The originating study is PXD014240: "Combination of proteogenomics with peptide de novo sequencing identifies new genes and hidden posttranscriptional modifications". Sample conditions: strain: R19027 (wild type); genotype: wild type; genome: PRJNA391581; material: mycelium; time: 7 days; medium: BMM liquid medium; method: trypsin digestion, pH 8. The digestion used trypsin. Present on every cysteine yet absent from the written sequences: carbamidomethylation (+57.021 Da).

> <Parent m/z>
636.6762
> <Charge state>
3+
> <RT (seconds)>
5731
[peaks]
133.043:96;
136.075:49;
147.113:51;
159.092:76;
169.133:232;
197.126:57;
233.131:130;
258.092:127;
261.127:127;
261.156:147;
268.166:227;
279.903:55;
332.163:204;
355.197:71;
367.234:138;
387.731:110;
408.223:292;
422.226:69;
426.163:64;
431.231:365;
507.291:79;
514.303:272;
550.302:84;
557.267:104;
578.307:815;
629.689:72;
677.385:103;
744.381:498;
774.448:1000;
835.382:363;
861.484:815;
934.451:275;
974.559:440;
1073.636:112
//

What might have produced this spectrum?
{"M[Oxidation]LAVFPCVLSPVAVFNK": 0.99}

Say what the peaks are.
133.043 = Imm-C(cam); 147.113 = y1; 197.126 = b2-CH4SO; 233.131 = a2; 258.092 = int PC; 261.127 = b2; 261.156 = y2; 268.166 = b3-CH4SO; 332.163 = b3; 355.197 = int SPVA; 367.234 = b4-CH4SO; 387.731 = y7++; 408.223 = y3; 431.231 = b4; 507.291 = y4; 514.303 = b5-CH4SO; 550.302 = a5; 578.307 = b5; 677.385 = y6; 774.448 = y7; 835.382 = b7; 861.484 = y8; 934.451 = b8; 974.559 = y9; 1073.636 = y10